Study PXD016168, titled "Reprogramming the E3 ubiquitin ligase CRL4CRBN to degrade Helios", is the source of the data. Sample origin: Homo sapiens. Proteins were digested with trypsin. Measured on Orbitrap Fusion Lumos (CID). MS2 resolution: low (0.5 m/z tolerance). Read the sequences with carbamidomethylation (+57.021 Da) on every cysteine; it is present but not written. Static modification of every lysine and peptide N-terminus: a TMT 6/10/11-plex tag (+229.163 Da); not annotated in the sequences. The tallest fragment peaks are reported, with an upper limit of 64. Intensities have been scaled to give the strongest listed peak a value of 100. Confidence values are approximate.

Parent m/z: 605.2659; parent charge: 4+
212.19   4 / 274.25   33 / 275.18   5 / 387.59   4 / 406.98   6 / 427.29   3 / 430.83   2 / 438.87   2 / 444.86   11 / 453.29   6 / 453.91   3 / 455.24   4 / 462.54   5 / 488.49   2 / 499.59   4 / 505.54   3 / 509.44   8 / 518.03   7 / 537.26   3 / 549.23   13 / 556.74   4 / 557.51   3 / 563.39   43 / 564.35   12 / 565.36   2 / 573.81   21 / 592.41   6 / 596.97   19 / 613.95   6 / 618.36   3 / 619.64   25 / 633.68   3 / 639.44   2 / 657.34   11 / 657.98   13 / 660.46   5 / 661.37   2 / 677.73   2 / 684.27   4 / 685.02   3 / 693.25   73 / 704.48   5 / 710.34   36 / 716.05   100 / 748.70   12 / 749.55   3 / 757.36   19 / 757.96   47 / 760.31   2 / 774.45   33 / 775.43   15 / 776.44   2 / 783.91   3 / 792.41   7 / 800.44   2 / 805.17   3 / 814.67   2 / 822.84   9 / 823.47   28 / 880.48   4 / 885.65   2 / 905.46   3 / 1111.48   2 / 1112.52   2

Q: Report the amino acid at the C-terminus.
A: Arginine, written R.

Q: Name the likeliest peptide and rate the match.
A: MSDPNMEANSHYGHNDDVR (confidence 99%)

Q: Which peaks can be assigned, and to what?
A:
b17^3+	716.05
y12^2+	693.25
b3	563.39
y2	274.25
b5	774.45
y16^3+	619.64
y13^2+ or b5-NH3	757.36
b5 isotope	775.43
y14^3+	549.23
b3 isotope	564.35
y11^2+	657.34
y14^2+	822.84
b4	660.46
y9^2+	556.74
b6	905.46
y5	618.36
b4 isotope	661.37
y9	1112.52